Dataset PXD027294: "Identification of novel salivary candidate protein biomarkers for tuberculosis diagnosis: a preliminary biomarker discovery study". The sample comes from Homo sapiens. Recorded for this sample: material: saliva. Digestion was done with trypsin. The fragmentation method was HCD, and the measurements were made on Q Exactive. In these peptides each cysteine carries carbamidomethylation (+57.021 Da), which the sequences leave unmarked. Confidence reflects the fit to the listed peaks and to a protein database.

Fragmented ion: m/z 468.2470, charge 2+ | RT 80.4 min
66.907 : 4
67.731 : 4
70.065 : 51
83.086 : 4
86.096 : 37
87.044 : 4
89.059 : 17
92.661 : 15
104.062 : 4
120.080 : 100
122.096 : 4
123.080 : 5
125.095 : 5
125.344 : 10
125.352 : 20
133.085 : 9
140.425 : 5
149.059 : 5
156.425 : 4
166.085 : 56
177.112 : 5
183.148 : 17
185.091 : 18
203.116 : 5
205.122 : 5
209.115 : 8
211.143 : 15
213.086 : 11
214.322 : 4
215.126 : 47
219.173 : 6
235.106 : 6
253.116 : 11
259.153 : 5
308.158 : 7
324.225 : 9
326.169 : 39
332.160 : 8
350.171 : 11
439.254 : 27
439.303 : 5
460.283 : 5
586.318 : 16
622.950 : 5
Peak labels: y1 +F 166.085, y2 +S 253.116, y3 +P 350.171, b2 +DP 213.086, b3 +I 326.169, b4 +L 439.254, b5 +F 586.318, y2-H2O 235.106, y3-H2O 332.160, b3-H2O 308.158, a2 185.091, PI-CO internal 183.148, PI internal 211.143, PIL internal 324.225, Imm-P 70.065, Imm-L/I 86.096, Imm-F 120.080
Putative peptide: DPILFPSF [very high]
PTMs: none
Chemical formula: C47H66N8O12
Precursor mass error: -0.6 ppm
Intensity explained: 67%
Protein: Catalase (CAT, P04040)
Protein's organism: Homo sapiens
Precursor neutral mass: 934.479 Da